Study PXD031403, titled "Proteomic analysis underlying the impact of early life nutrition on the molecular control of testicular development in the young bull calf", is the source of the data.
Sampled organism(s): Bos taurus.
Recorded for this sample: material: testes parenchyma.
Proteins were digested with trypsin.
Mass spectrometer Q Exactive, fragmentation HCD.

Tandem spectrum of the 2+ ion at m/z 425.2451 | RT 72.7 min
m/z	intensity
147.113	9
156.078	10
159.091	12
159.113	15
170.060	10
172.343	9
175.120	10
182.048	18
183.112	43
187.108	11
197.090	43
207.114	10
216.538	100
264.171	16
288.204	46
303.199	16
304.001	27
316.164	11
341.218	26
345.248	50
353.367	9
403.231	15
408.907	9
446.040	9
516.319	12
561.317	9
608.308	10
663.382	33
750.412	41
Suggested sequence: VSFLDLR
Confidence: 0.95
Molecular formula: C39H64N10O11; Monoisotopic mass: 848.4756 Da; Mass error: +0.1 ppm; Share of listed intensity explained: 31%; Bond coverage: 6 of 6; Neutral mass: 848.476 Da
Peak assignments: 288.204 [y2], 750.412 [y6], 663.382 [y5], 159.113 [a2], 403.231 [y3], 516.319 [y4], 187.108 [b2], 316.164 [b3-H2O], 175.120 [y1]